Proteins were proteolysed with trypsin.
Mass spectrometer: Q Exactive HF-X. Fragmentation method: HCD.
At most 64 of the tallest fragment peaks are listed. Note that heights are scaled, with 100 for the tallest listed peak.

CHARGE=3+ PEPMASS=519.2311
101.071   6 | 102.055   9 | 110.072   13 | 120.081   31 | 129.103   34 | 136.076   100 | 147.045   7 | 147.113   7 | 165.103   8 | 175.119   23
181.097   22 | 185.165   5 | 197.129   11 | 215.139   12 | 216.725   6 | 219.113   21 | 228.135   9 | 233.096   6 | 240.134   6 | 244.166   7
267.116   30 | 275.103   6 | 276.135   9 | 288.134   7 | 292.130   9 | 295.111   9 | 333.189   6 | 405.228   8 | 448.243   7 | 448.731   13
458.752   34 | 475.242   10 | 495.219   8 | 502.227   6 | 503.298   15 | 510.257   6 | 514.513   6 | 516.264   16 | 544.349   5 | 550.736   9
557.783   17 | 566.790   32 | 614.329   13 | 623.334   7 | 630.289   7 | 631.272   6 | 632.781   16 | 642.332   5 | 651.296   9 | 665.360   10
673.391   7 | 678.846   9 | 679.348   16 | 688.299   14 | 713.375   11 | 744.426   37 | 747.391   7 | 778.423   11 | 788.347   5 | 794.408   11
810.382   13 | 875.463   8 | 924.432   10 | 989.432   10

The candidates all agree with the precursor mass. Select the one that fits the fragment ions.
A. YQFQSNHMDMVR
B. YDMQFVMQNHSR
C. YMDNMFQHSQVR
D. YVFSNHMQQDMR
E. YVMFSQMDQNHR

A fits best.

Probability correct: 99%
Assignments: imm(Q) (101.071) | imm(H) (110.072) | imm(F) (120.081) | imm(Y) (136.076) | y1 (175.119) | b2-NH3 (275.103) | b2 (292.130) | y3 (405.228) | y8²⁺ (495.219) | y9-NH3²⁺ (550.736) | y10²⁺ (632.781) | y5 (651.296) | y11-NH3²⁺ (688.299) | y6 (788.347) | y8 (989.432)